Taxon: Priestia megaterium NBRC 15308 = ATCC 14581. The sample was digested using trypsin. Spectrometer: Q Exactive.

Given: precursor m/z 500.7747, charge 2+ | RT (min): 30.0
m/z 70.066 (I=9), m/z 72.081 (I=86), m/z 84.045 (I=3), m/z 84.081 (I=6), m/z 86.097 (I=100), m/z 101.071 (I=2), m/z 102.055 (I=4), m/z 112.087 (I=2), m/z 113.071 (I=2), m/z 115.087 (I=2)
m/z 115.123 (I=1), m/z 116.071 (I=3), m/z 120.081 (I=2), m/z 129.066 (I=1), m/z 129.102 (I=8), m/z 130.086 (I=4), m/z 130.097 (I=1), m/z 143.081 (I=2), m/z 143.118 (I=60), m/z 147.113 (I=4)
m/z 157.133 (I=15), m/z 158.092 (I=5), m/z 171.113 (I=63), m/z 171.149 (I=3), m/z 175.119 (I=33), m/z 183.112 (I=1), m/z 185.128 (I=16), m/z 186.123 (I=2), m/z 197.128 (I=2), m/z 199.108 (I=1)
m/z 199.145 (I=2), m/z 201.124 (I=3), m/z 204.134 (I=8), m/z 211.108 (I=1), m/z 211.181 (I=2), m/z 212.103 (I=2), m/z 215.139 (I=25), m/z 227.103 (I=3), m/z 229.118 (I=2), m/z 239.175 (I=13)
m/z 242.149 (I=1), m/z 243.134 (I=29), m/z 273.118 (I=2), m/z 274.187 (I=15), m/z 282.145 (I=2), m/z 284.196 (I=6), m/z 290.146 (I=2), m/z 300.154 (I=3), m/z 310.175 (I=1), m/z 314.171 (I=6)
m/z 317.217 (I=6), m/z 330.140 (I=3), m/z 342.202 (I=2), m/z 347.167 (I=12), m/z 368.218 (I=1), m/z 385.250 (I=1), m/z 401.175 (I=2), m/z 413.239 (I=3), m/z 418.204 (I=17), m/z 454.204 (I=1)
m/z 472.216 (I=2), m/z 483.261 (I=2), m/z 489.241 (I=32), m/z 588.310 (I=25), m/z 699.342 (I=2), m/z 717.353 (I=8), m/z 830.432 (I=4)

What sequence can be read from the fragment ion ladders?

Precursor neutral mass is 999.535 Da (m/z 500.7747, charge state 2+).

With water plus a proton (19.018) as the starting point, the y ladder from the C-terminus reads:
y1 175.119: +156.101 = R
y2 290.146: +115.027 = D
y3 347.167: +57.021 = G
y4 418.204: +71.037 = A
y5 489.241: +71.037 = A
y6 588.310: +99.069 = V
y7 717.353: +129.043 = E
y8 830.432: +113.079 = L/I
From the end of the y ladder to the whole peptide (MH+): 170.11 = a gap consistent with A + V, or G + L/I

Starting from a proton (1.007), the b series reads from the N-terminus:
b2 171.113: +170.106 = a gap consistent with A + V, or G + L/I
b3 284.196: +113.083 = L/I
b4 413.239: +129.043 = E

Putting the steps together: {170.106}LEVAAGDR. This is not a full sequence. L = Leu or Ile.

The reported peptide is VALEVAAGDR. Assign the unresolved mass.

VA accounts for the 170.106 gap (calc. 170.106).
The whole peptide comes to 999.535 Da, against 999.535 measured.

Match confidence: firm
Assignments: y1 +R (175.12), y2 +D (290.15), y3 +G (347.17), y4 +A (418.20), y5 +A (489.24), y6 +V (588.31), y7 +E (717.35), y8 +L (830.43), b2 +VA (171.11), b3 +L (284.20), b4 +E (413.24), y1-17 (158.09), y2-17 (273.12), y3-17 (330.14), y4-17 (401.18), y5-17 (472.22), y7-18 (699.34), a2 (143.12), int(AG-28) (101.07), int(AA-28) (115.09), int(AG) (129.07), int(AA) (143.08), int(AL-28) (157.13), int(AL) (185.13), int(EV-28) (201.12), int(EV-18) (211.11), int(LE-28) (215.14), int(EV) (229.12), int(VAA) (242.15), int(LE) (243.13), int(EVA-18) (282.15), int(EVA) (300.15), int(ALE) (314.17), int(LEV) (342.20), immonium V (72.08), immonium E-18 (84.05), immonium L/I (86.10), immonium E (102.06), immonium R-17 (112.09)